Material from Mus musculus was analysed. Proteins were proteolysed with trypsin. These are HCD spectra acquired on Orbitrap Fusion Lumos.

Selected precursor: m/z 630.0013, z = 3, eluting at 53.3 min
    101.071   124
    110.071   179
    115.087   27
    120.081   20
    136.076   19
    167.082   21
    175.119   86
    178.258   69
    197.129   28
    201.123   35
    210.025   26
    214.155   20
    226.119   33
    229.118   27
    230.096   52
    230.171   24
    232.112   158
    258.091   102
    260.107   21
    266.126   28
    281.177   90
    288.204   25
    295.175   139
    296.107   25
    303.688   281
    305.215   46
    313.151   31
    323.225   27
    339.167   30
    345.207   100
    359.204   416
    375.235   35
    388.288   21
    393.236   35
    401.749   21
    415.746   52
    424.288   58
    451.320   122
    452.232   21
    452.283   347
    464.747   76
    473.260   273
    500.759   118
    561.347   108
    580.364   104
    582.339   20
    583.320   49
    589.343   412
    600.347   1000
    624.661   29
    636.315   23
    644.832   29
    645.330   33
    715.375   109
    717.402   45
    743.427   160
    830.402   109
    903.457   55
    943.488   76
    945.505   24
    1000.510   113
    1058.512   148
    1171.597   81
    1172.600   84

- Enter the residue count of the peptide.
  Length: 13 residues.

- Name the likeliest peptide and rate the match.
  1. (+304.21)-FHQLDIDDPQSIR [very high, 99%]

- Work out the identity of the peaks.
  600.35  y5
359.20  b3^2
589.34  b2
452.28  b1
473.26  b5^2
110.07  imm(H)
1058.51  y9
295.18  b2^2
101.07  imm(Q)
715.38  y6
830.40  y7
561.35  a2
175.12  y1
1172.60  y10+i
1171.60  y10
464.75  b5-NH3^2
943.49  y8
424.29  a1
415.75  b4^2
583.32  y5-NH3
305.22  cleaved tag
717.40  b3
375.24  y3
201.12  internal SI
645.33  b8^2+i
226.12  internal PQ
313.15  internal PQS
644.83  b8^2
266.13  internal HQ
229.12  internal LD
288.20  y2
945.51  b5
636.32  b8-NH3^2
120.08  imm(F)
582.34  y5-H2O

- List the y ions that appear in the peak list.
  y1, y2, y3, y5, y6, y7, y8, y9 and y10.

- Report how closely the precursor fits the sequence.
  Error +0.5 ppm vs. calculated m/z 630.0010.

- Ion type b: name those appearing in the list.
  b1, b2, b3, b4, b5 and b8.